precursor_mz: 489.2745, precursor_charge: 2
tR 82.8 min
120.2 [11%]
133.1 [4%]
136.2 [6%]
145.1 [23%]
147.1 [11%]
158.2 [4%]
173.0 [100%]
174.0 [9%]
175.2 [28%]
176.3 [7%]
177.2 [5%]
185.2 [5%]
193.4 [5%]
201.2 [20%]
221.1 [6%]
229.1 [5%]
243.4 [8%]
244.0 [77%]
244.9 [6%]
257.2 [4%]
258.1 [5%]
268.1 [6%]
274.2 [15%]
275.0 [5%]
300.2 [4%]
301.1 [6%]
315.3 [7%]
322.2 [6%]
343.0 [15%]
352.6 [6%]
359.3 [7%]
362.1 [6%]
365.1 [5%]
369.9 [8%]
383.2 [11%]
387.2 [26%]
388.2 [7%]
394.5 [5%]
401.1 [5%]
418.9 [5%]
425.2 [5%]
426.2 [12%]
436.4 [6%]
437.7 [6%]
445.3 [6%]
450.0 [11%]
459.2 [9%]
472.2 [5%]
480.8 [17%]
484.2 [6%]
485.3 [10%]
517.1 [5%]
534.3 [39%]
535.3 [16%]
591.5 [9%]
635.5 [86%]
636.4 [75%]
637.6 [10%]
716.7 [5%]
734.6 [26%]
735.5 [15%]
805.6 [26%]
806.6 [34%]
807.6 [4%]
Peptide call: [+43.0058]-EAVTFLVR
Estimated probability: 90%
Precursor error: +0.3 ppm | Bond coverage: 7 of 7 | Measured neutral mass: 976.534 Da | Order not fixed by the main ion series: none
Fragment matches: 120.2 is imm(F); 145.1 is a1; 158.2 is y1-NH3; 173.0 is b1; 175.2 is y1; 244.0 is b2; 257.2 is y2-NH3; 274.2 is y2; 315.3 is a3; 343.0 is b3; 387.2 is y3; 388.2 is y3 13C; 426.2 is b4-H2O; 534.3 is y4; 535.3 is y4 13C; 591.5 is b5; 635.5 is y5; 734.6 is y6; 735.5 is y6 13C; 805.6 is y7

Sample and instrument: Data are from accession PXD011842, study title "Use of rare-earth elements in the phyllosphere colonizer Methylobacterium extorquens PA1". Material from Methylorubrum extorquens PA1 was analysed. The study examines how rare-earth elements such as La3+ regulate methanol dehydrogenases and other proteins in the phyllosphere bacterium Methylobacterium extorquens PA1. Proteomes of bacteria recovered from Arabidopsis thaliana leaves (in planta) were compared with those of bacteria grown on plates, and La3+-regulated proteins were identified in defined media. Recorded for this sample: strain: PA1; material: bacterial cells; setting: in planta (Arabidopsis thaliana phyllosphere). Protein cleavage by trypsin. Recorded with HCD fragmentation (instrument: Orbitrap Fusion). Fragment tolerance: 0.5 m/z.